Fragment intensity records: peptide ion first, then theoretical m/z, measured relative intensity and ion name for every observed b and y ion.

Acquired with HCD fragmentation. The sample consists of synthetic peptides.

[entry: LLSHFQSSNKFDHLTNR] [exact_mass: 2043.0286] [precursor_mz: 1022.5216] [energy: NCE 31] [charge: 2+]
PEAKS
640.353; 100 (y5)
1446.708; 38 (y12)
865.922; 35 (y14(2+))
909.438; 34 (y15(2+))
1593.777; 30 (y13)
598.335; 28 (b5)
1318.650; 28 (y11)
1014.500; 22 (b9)
1654.834; 21 (b14)
390.210; 20 (y3)
451.266; 20 (b4)
797.392; 19 (y13(2+))
1231.618; 19 (y10)
902.448; 15 (y7)
1030.543; 14 (y8)
175.119; 13 (y1)
726.393; 13 (b6)
END

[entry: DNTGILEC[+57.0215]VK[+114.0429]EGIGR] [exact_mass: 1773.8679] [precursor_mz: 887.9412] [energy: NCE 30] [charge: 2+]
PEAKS
1274.652; 100 (y10)
1161.568; 78 (y9)
1032.526; 59 (y8)
773.426; 48 (y6)
388.146; 36 (b4)
402.246; 27 (y4)
501.230; 27 (b5)
531.289; 27 (y5)
232.140; 23 (y2)
872.495; 19 (y7)
230.077; 17 (b2)
1444.758; 15 (y12)
637.830; 10 (y10(2+))
1387.736; 10 (y11)
331.125; 9 (b3)
722.882; 8 (y12(2+))
614.314; 7 (b6)
175.119; 6 (y1)
694.372; 6 (y11(2+))
345.224; 5 (y3)
743.357; 4 (b7)
516.766; 3 (y8(2+))
830.428; 3 (y14(2+))
1545.805; 3 (y13)
581.288; 2 (y9(2+))
1002.456; 2 (b9)
1244.594; 2 (b10)
903.388; 1 (b8)
END

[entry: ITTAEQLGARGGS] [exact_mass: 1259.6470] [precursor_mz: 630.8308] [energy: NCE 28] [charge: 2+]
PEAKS
504.252; 100 (y6)
215.139; 47 (b2)
617.337; 43 (y7)
1046.522; 40 (y11)
745.395; 34 (y8)
874.438; 31 (y9)
945.475; 21 (y10)
523.765; 19 (y11(2+))
376.194; 17 (y4)
447.231; 15 (y5)
1147.570; 12 (y12)
644.325; 10 (b6)
574.289; 9 (y12(2+))
387.224; 8 (b4)
516.266; 8 (b5)
316.187; 5 (b3)
437.723; 5 (y9(2+))
521.288; 5 (b10(2+))
757.409; 5 (b7)
578.309; 4 (b12(2+))
220.093; 2 (y3)
373.201; 2 (y8(2+))
473.241; 2 (y10(2+))
549.799; 2 (b11(2+))
1041.569; 2 (b10)
106.050; 1 (y1)
END

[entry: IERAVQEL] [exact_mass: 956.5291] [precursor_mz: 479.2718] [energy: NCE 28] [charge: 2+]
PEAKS
697.399; 100 (b6)
243.134; 79 (b2)
826.442; 64 (b7)
569.341; 63 (b5)
132.102; 46 (y1)
349.203; 24 (b6(2+))
413.725; 16 (b7(2+))
844.452; 13 (y7)
470.272; 12 (b4)
715.410; 12 (y6)
261.145; 9 (y2)
399.235; 7 (b3)
389.203; 5 (y3)
285.174; 4 (b5(2+))
END

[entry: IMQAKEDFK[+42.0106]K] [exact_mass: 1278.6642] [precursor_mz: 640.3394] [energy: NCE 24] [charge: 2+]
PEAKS
583.797; 100 (y9(2+))
518.277; 75 (y8(2+))
907.488; 55 (y7)
1035.547; 48 (y8)
836.451; 33 (y6)
708.356; 31 (y5)
373.190; 30 (b3)
464.287; 29 (y3)
1133.566; 26 (b9)
245.132; 25 (b2)
147.113; 23 (y1)
816.392; 23 (b7)
444.228; 15 (b4)
579.314; 13 (y4)
317.218; 12 (y2)
701.365; 9 (b6)
963.460; 9 (b8)
1166.587; 6 (y9)
567.287; 5 (b9(2+))
572.323; 5 (b5)
END

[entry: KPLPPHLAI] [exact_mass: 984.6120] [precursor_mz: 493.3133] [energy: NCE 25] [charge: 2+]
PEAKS
427.766; 100 (b8(2+))
392.247; 71 (b7(2+))
647.388; 64 (y6)
335.705; 47 (b6(2+))
670.404; 27 (b6)
132.102; 26 (y1)
339.239; 22 (b3)
857.524; 21 (y8)
203.139; 17 (y2)
429.266; 13 (y8(2+))
760.472; 13 (y7)
226.155; 11 (b2)
783.488; 9 (b7)
316.223; 6 (y3)
453.282; 4 (y4)
550.335; 4 (y5)
436.292; 2 (b4)
END

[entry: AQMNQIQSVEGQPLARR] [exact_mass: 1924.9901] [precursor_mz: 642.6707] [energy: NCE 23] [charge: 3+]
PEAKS
863.954; 100 (y15(2+))
200.103; 55 (b2)
798.434; 40 (y14(2+))
620.841; 21 (y11(2+))
677.383; 20 (y12(2+))
741.413; 12 (y13(2+))
331.143; 7 (b3)
556.812; 6 (y10(2+))
573.245; 3 (b5)
399.241; 2 (y7(2+))
445.186; 2 (b4)
463.762; 2 (y8(2+))
686.329; 2 (b6)
306.701; 1 (y5(2+))
END

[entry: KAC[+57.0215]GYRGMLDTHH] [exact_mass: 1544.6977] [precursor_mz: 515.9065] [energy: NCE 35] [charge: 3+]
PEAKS
156.077; 100 (y1)
709.309; 19 (y12(2+))
673.790; 14 (y11(2+))
576.768; 10 (b10(2+))
394.183; 9 (y3)
695.821; 8 (b12(2+))
627.292; 4 (b11(2+))
1152.529; 4 (b10)
593.775; 3 (y10(2+))
200.139; 2 (b2)
293.136; 2 (y2)
360.170; 2 (b3)
509.210; 2 (y4)
622.294; 2 (y5)
1253.577; 2 (b11)
793.377; 1 (b7)
810.356; 1 (y7)
END